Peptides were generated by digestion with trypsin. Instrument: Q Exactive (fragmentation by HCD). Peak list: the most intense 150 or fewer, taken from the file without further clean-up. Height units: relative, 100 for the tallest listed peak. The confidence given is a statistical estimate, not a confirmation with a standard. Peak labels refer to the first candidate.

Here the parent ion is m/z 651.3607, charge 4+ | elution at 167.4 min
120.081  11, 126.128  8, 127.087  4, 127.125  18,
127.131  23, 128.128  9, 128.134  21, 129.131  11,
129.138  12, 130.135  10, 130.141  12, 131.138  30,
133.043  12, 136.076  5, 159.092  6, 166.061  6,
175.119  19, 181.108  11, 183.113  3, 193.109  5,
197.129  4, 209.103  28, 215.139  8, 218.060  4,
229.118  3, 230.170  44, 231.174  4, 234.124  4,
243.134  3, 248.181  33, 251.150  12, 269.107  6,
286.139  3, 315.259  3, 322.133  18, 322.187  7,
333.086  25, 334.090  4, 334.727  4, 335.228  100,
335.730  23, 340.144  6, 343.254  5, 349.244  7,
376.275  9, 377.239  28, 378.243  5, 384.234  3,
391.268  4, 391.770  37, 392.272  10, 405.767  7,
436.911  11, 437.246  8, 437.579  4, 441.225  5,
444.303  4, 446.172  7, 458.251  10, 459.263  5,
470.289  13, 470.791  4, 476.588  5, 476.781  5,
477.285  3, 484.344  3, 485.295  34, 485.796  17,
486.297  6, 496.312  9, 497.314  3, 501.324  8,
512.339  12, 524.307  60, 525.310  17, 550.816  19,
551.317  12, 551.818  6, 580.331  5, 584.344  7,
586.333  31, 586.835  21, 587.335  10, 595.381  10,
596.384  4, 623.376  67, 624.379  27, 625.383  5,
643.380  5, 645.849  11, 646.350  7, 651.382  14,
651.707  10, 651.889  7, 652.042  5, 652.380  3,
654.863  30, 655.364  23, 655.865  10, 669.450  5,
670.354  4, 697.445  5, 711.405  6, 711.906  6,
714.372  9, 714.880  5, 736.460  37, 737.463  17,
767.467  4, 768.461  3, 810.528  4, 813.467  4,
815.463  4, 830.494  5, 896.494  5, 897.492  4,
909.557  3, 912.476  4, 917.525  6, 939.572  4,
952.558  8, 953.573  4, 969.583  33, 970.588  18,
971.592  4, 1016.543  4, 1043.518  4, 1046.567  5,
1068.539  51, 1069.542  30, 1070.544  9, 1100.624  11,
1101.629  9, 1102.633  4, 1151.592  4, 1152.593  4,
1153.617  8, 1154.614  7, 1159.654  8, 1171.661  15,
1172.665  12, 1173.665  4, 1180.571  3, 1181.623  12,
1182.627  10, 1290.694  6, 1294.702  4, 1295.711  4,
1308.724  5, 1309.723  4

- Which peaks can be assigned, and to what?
  120.081	imm(F)
126.128	reporter ion
127.125	reporter ion
127.131	reporter ion
128.128	reporter ion
128.134	reporter ion
129.131	reporter ion
129.138	reporter ion
130.135	reporter ion
130.141	reporter ion
131.138	reporter ion
133.043	imm(C(cam))
159.092	imm(W)
175.119	y1
181.108	int HA-CO
209.103	int HA
218.060	int C[Carbamidomethyl]G
229.118	int DL
230.170	whole tag
231.174	whole tag isotope
251.150	int IH
286.139	int GDL
322.187	int IHA
333.086	int C[Carbamidomethyl]GD
334.090	int C[Carbamidomethyl]GD isotope
340.144	int HAM
349.244	a1
377.239	b1
378.243	b1 isotope
436.911	y9+++
437.246	y9+++ isotope
437.579	y9+++ 2nd isotope
441.225	y3-NH3
446.172	int LC[Carbamidomethyl]GD
458.251	y3
476.781	y6-NH3++
477.285	y6-NH3++ isotope
485.295	y6++
485.796	y6++ isotope
486.297	y6++ 2nd isotope
496.312	a2
497.314	a2 isotope
512.339	int PGK[TMT6plex]
524.307	b2
525.310	b2 isotope
550.816	y7++
551.317	y7++ isotope
551.818	y7++ 2nd isotope
586.333	y8++
586.835	y8++ isotope
587.335	y8++ 2nd isotope
595.381	a3
596.384	a3 isotope
623.376	b3
624.379	b3 isotope
625.383	b3 2nd isotope
643.380	int MPGK[TMT6plex]
654.863	y9++
655.364	y9++ isotope
655.865	y9++ 2nd isotope
711.405	y10++
711.906	y10++ isotope
736.460	b4
737.463	b4 isotope
896.494	b5
897.492	b5 isotope
952.558	y6-NH3
969.583	y6
970.588	y6 isotope
971.592	y6 2nd isotope
1068.539	b7
1069.542	b7 isotope
1070.544	b7 2nd isotope
1100.624	y7
1101.629	y7 isotope
1102.633	y7 2nd isotope
1171.661	y8
1172.665	y8 isotope
1173.665	y8 2nd isotope
1181.623	b8
1182.627	b8 isotope
1294.702	b9
1295.711	b9 isotope
1308.724	y9
1309.723	y9 isotope

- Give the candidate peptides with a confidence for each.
  [TMT6plex]-FFVLC[Carbamidomethyl]GDLIHAMPGK[TMT6plex]PWR - high

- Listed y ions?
  y1, y3, y6, y7, y8, y9 and y10.